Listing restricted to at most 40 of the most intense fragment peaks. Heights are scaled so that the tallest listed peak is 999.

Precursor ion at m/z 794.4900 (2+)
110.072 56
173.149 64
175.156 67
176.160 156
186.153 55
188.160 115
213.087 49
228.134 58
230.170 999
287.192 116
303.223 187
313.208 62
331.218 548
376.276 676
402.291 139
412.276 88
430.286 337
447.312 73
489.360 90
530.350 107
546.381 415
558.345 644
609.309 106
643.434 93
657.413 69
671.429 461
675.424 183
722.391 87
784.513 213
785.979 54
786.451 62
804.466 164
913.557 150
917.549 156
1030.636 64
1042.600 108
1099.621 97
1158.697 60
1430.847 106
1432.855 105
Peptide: [TMT6plex]-TVQLIEEGIK[TMT6plex] (confidence 99%)
Matched intensity: 84% | Cleavages seen: 9 of 9 | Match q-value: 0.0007 | From protein: Beta-mannosidase (Manba, Q8K2I4) | Residues: 325-334 | Taxon: Mus musculus | Order not shown by the fragments: none
Matched peaks: internal VQ at 228.134, intact tag at 230.170, a1 at 303.223, b1 at 331.218, y1 at 376.276, a2 at 402.291, b2-H2O at 412.276, b2 at 430.286, y2 at 489.360, a3 at 530.350, y3 at 546.381, b3 at 558.345, a4 at 643.434, y4-H2O at 657.413, b4 at 671.429, y4 at 675.424, b5 at 784.513, precursor-NH3(2+) at 785.979, y5-H2O at 786.451, y5 at 804.466, b6 at 913.557, y6 at 917.549, y7 at 1030.636, b7 at 1042.600, b8 at 1099.621, y8 at 1158.697

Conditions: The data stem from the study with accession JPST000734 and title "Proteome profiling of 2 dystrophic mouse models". Derived from Mus musculus. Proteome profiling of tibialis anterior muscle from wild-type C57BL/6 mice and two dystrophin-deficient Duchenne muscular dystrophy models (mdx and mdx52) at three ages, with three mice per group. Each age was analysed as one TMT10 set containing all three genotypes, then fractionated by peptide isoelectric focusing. Recorded for this sample: strain: C57BL/6 background; material: tibialis anterior muscle; health: mixed: healthy and Duchenne muscular dystrophy models; multiplexed genotypes: wild type, mdx, mdx52 (3 mice each); fraction: IEF fraction 59. The protease used was trypsin. These are HCD spectra acquired on Q Exactive.